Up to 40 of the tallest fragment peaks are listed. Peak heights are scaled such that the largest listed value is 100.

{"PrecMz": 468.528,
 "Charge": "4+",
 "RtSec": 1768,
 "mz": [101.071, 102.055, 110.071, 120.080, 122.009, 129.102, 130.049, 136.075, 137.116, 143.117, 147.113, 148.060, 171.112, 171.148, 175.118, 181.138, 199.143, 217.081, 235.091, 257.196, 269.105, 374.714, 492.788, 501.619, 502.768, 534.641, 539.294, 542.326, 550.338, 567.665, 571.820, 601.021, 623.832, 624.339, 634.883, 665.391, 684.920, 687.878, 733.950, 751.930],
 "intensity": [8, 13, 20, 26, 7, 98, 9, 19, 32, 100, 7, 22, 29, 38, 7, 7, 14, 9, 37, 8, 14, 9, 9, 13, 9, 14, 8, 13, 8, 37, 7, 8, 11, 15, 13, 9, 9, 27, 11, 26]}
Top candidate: AVVVKKIETRDGKLVSE, very strong, 99%
Share of listed intensity explained: 55%
Backbone bonds with an ion: 8 of 16
Protein: Keratin, type II cytoskeletal 8 (KRT8, P05787)
Position in protein: 460-476
Measured neutral mass: 1870.083 Da
Residues the ladder does not order: A1-V2, I7-E8, T9-V15
Fragment assignments: 102.055 (imm E), 130.049 (y1-H2O), 143.117 (a2), 148.060 (y1), 171.112 (b2), 171.148 (internal-VV-CO), 199.143 (internal-VV), 217.081 (y2-H2O), 235.091 (y2), 257.196 (internal-KK), 501.619 (y13+++), 502.768 (y9++), 534.641 (y14+++), 567.665 (y15+++), 623.832 (y11++), 624.339 (y11++ isotope), 687.878 (y12++), 751.930 (y13++)

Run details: Sample from Homo sapiens. Conditions of this sample: material: cell lysate; method: SILAC, Q Exactive; silac pair: MCF-10A vs MCF-7. Fragmentation technique: HCD.